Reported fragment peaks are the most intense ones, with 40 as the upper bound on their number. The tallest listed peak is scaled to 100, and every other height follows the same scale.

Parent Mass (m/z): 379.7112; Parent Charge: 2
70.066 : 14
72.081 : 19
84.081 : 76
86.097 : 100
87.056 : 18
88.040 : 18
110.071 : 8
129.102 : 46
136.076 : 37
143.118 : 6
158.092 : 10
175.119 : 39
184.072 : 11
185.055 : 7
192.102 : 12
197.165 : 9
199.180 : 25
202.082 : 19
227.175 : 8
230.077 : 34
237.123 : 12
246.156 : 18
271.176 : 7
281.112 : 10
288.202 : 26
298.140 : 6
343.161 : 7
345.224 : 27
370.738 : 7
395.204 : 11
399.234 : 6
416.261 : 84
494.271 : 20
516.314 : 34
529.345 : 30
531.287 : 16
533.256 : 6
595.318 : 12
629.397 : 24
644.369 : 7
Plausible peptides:
  NDIAGIR (95%)
Chemical formula: C31H55N11O11; Calculated mass: 757.4083 Da; Observed mass: 757.408 Da; Residues whose order the peaks leave open: none
Explained peaks:
Imm-L/I 86.097
y4 416.261
y1 175.119
b2 230.077
y5 529.345
y3 345.224
y2 288.202
a2 202.082
Imm-D 88.040
a1 87.056
y1-17 158.092
y6 644.369
b3 343.161
y2-17 271.176
y4-17 399.234

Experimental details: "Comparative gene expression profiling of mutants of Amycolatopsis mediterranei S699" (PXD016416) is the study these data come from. The sample is from Amycolatopsis mediterranei S699. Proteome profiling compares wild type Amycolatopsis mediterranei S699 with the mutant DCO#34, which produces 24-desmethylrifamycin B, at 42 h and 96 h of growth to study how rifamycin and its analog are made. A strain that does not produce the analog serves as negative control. Sample details: material: cells. The proteins were cleaved with trypsin. Acquisition instrument: Q Exactive.